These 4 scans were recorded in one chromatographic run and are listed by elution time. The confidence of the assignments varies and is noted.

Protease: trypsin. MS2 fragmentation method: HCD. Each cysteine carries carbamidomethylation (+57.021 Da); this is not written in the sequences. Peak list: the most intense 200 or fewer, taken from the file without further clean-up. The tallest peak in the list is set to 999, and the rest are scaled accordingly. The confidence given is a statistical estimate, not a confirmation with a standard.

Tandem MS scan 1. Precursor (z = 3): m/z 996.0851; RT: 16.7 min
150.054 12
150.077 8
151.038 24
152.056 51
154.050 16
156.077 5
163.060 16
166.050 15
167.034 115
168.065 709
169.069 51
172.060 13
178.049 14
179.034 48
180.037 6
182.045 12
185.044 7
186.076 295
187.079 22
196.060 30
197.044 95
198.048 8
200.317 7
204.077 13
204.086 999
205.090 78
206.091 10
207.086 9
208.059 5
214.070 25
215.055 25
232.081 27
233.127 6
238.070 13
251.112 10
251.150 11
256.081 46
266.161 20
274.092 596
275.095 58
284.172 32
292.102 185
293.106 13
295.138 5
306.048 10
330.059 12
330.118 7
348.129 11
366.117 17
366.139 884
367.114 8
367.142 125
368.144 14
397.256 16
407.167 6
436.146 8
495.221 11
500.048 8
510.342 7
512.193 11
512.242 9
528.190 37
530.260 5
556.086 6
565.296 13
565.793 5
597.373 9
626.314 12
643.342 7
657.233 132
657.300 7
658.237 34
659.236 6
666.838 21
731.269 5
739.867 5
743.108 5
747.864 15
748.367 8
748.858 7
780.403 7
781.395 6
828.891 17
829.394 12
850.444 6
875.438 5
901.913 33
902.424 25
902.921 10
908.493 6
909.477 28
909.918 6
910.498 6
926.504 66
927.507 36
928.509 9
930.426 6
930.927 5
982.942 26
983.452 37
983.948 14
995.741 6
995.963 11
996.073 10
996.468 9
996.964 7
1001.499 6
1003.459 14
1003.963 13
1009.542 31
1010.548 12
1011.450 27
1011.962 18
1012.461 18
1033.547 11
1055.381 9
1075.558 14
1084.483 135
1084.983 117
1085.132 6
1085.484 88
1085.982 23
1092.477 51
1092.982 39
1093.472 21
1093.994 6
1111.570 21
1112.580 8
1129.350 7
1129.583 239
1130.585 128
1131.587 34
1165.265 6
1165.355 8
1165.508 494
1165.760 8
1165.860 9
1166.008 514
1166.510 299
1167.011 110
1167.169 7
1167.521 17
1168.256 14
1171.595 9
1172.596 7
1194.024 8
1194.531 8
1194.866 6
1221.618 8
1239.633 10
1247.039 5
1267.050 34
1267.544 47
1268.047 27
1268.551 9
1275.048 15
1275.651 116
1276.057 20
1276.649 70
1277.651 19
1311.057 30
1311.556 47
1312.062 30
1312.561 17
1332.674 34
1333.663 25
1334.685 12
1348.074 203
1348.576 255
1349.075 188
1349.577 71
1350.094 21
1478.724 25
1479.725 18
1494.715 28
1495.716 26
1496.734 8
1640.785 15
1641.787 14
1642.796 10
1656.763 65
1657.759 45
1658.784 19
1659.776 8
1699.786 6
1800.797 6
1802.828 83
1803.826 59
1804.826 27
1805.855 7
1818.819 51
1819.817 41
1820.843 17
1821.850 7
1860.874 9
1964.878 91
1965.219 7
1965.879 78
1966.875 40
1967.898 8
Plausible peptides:
* N(+2059.73)QSSLLHK	highly likely
Mods: an N-glycan of composition HexNAc4Hex5Fuc1NeuAc1 on N1
Chemical formula: C118H196N18O70
Explained intensity: 53%
Bond coverage: 2 of 7
Precursor neutral mass: 2985.233 Da
Residues the ladder does not order: N1-L5, H7-K8
Ions assigned: 168.065 oxonium HexNAc-2H2O, 169.069 oxonium HexNAc-2H2O isotope, 186.076 oxonium HexNAc-H2O, 187.079 oxonium HexNAc-H2O isotope, 204.086 oxonium HexNAc, 205.090 oxonium HexNAc isotope, 206.091 oxonium HexNAc 2nd isotope, 251.150 internal LH, 266.161 y2-H2O, 274.092 oxonium NeuAc-H2O, 275.095 oxonium NeuAc-H2O isotope, 284.172 y2, 292.102 oxonium NeuAc, 293.106 oxonium NeuAc isotope, 366.139 oxonium HexHexNAc, 367.142 oxonium HexHexNAc isotope, 368.144 oxonium HexHexNAc 2nd isotope, 397.256 y3, 512.193 oxonium HexHexNAcFuc, 528.190 oxonium Hex2HexNAc, 565.296 Y1++, 565.793 Y1++ isotope, 626.314 b6-NH3, 657.233 oxonium HexHexNAcNeuAc, 658.237 oxonium HexHexNAcNeuAc isotope, 659.236 oxonium HexHexNAcNeuAc 2nd isotope, 666.838 Y2++, 747.864 Y3++, 748.367 Y3++ isotope, 828.891 Y4++, 829.394 Y4++ isotope, 926.504 Y0, 927.507 Y0 isotope, 928.509 Y0 2nd isotope, 1129.583 Y1, 1130.585 Y1 isotope, 1131.587 Y1 2nd isotope, 1275.651 Y1+Fuc, 1276.649 Y1+Fuc isotope, 1277.651 Y1+Fuc 2nd isotope, 1332.674 Y2, 1478.724 Y2+Fuc, 1479.725 Y2+Fuc isotope, 1494.715 Y3, 1495.716 Y3 isotope, 1656.763 Y4, 1657.759 Y4 isotope, 1818.819 Y5, 1819.817 Y5 isotope

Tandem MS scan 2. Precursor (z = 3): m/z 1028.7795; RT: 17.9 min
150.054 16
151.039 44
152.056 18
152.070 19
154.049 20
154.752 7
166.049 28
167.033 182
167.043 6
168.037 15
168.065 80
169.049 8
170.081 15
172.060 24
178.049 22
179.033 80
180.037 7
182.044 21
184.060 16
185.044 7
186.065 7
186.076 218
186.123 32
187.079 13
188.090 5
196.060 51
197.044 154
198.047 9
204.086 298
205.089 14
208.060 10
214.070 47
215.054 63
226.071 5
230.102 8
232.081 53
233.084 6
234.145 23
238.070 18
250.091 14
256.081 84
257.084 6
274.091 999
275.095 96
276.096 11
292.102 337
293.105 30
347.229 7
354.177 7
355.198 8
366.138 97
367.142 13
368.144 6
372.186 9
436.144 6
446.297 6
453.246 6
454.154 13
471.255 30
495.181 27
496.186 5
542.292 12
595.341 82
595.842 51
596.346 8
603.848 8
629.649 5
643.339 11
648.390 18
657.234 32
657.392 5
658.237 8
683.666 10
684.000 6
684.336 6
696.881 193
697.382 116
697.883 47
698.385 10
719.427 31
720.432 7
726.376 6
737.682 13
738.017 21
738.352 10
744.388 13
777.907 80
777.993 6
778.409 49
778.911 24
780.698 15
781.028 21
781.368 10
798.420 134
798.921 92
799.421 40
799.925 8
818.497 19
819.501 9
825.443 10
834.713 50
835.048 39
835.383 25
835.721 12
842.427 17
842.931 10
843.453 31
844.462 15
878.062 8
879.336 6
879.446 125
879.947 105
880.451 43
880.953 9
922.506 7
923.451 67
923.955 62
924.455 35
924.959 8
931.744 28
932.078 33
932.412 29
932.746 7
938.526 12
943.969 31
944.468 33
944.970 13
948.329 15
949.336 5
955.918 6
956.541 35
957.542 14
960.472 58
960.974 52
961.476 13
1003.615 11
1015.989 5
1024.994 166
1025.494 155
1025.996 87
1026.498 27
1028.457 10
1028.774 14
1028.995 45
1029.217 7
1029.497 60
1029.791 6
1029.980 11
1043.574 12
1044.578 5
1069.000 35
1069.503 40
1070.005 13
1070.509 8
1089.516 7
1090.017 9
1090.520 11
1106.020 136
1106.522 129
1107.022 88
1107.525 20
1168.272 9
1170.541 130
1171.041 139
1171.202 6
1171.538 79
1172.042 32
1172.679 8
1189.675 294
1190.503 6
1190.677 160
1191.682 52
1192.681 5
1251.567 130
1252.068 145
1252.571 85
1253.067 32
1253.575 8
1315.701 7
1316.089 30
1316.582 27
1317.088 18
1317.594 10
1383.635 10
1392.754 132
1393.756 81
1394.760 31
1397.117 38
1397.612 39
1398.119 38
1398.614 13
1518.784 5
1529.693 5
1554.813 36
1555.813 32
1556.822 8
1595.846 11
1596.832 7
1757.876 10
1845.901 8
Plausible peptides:
* GEGKVATTVISK with O-linked sugar of composition HexNAc2Hex2NeuAc4 (+1894.646 Da); the site is not settled	highly likely
Precursor neutral mass: 3083.317 Da
Ions assigned: 168.065 oxonium HexNAc-2H2O, 186.076 oxonium HexNAc-H2O, 186.123 internal GK, 187.079 oxonium HexNAc-H2O isotope, 204.086 oxonium HexNAc, 205.089 oxonium HexNAc isotope, 234.145 y2, 274.091 oxonium NeuAc-H2O, 275.095 oxonium NeuAc-H2O isotope, 276.096 oxonium NeuAc-H2O 2nd isotope, 292.102 oxonium NeuAc, 293.105 oxonium NeuAc isotope, 366.138 oxonium HexHexNAc, 367.142 oxonium HexHexNAc isotope, 368.144 oxonium HexHexNAc 2nd isotope, 471.255 b5, 542.292 b6, 595.341 Y0++, 595.842 Y0++ isotope, 596.346 Y0++ 2nd isotope, 643.339 b7, 648.390 y6, 657.234 oxonium HexHexNAcNeuAc, 658.237 oxonium HexHexNAcNeuAc isotope, 696.881 Y1++, 697.382 Y1++ isotope, 697.883 Y1++ 2nd isotope, 698.385 Y1++ 3rd isotope, 719.427 y7, 720.432 y7 isotope, 744.388 b8, 818.497 y8, 819.501 y8 isotope, 843.453 b9, 844.462 b9 isotope, 938.526 b10-H2O, 956.541 b10, 957.542 b10 isotope, 1003.615 y10, 1028.774 precursor+++, 1043.574 b11, 1044.578 b11 isotope, 1189.675 Y0, 1190.677 Y0 isotope, 1191.682 Y0 2nd isotope, 1192.681 Y0 3rd isotope, 1392.754 Y1, 1393.756 Y1 isotope, 1394.760 Y1 2nd isotope

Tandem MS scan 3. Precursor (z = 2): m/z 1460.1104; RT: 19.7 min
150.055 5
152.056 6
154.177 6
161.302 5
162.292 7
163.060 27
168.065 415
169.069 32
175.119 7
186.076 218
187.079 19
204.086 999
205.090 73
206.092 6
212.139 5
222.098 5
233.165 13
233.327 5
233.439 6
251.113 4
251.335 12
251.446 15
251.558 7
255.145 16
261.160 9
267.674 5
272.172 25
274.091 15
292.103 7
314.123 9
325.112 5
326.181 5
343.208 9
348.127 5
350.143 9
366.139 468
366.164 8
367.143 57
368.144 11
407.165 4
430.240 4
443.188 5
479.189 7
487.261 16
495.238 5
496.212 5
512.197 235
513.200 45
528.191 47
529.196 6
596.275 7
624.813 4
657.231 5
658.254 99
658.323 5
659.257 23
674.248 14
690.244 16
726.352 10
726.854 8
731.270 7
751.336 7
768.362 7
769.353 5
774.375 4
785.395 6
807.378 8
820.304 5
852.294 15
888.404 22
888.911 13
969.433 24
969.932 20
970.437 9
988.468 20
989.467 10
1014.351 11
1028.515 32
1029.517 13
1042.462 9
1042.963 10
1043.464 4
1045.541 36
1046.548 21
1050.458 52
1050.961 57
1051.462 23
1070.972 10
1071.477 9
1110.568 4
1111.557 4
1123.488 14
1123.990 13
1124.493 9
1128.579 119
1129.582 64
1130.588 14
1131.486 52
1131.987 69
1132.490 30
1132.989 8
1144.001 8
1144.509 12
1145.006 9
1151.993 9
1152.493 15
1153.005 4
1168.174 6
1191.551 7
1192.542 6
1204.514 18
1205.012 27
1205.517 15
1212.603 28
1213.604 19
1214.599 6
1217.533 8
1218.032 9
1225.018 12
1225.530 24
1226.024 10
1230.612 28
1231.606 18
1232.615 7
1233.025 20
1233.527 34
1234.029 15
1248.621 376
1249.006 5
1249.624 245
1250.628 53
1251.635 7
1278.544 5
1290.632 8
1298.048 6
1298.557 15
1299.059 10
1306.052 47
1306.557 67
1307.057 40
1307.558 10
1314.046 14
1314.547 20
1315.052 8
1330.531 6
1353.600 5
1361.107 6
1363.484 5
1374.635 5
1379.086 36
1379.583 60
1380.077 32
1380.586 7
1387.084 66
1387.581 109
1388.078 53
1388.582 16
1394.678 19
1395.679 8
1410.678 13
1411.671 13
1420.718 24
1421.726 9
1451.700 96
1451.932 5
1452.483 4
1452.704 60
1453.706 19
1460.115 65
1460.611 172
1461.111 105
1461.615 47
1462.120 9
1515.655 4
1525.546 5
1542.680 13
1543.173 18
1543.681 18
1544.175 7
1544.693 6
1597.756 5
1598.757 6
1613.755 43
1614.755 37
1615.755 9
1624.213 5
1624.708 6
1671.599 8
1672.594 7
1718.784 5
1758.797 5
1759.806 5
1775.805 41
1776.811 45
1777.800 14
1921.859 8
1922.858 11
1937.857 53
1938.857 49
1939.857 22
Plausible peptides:
* FLPSNGSAPR plus an N-glycan near 1874 Da; its composition is open	highly likely
Precursor neutral mass: 2918.206 Da
Ions assigned: 168.065 oxonium HexNAc-2H2O, 169.069 oxonium HexNAc-2H2O isotope, 186.076 oxonium HexNAc-H2O, 187.079 oxonium HexNAc-H2O isotope, 204.086 oxonium HexNAc, 205.090 oxonium HexNAc isotope, 206.092 oxonium HexNAc 2nd isotope, 233.165 a2, 255.145 y2-NH3, 272.172 y2, 366.139 oxonium HexHexNAc, 367.143 oxonium HexHexNAc isotope, 368.144 oxonium HexHexNAc 2nd isotope, 443.188 internal PSNGS, 487.261 y5, 512.197 oxonium HexHexNAcFuc, 513.200 oxonium HexHexNAcFuc isotope, 528.191 oxonium Hex2HexNAc, 529.196 oxonium Hex2HexNAc isotope, 726.352 Y2++, 726.854 Y2++ isotope, 888.404 Y4++, 888.911 Y4++ isotope, 969.433 Y5++, 969.932 Y5++ isotope, 970.437 Y5++ 2nd isotope, 1045.541 Y0, 1046.548 Y0 isotope, 1248.621 Y1, 1249.624 Y1 isotope, 1250.628 Y1 2nd isotope, 1251.635 Y1 3rd isotope, 1394.678 Y1+Fuc, 1395.679 Y1+Fuc isotope, 1451.700 Y2, 1452.704 Y2 isotope, 1453.706 Y2 2nd isotope, 1460.115 precursor++, 1460.611 precursor++ isotope, 1461.111 precursor++ 2nd isotope, 1461.615 precursor++ 3rd isotope, 1613.755 Y3, 1614.755 Y3 isotope, 1615.755 Y3 2nd isotope, 1775.805 Y4, 1776.811 Y4 isotope, 1777.800 Y4 2nd isotope, 1937.857 Y5, 1938.857 Y5 isotope, 1939.857 Y5 2nd isotope

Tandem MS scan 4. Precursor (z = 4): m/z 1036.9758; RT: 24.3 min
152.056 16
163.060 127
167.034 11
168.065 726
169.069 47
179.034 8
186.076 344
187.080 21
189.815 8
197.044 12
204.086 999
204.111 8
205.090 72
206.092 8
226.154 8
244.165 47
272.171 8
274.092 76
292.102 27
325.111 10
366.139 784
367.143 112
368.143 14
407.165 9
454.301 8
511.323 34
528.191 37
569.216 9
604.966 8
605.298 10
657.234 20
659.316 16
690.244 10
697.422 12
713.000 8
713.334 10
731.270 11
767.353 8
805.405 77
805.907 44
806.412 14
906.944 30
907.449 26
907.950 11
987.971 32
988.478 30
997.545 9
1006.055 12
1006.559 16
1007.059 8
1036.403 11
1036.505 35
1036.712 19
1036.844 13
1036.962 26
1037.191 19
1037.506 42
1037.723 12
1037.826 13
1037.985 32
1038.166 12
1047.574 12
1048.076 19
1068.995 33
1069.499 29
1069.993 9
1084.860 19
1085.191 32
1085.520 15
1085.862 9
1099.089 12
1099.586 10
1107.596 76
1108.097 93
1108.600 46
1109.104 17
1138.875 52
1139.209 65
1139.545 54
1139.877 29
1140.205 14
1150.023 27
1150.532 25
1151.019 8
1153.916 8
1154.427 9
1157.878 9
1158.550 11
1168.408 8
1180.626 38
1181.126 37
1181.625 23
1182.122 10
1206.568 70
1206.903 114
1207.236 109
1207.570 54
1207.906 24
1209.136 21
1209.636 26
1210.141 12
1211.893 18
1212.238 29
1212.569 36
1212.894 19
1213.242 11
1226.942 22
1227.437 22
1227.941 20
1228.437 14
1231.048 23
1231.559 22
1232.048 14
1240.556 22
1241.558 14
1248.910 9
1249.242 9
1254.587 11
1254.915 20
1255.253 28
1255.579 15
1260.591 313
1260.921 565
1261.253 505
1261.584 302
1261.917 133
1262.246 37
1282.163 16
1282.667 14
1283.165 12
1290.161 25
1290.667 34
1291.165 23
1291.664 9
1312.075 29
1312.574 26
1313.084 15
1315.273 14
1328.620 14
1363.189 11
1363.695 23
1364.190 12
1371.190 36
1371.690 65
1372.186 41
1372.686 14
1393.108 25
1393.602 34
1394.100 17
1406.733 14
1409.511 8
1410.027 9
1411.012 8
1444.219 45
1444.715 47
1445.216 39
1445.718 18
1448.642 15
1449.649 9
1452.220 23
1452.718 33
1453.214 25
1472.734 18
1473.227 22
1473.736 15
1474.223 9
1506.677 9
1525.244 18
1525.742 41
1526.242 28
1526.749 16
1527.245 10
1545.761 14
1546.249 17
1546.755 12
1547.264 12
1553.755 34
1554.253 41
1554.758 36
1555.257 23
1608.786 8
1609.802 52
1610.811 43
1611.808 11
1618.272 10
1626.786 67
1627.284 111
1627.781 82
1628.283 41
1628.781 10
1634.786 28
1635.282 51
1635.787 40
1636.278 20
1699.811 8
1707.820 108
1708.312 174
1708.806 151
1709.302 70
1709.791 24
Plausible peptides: no reliable match
Precursor neutral mass: 4143.874 Da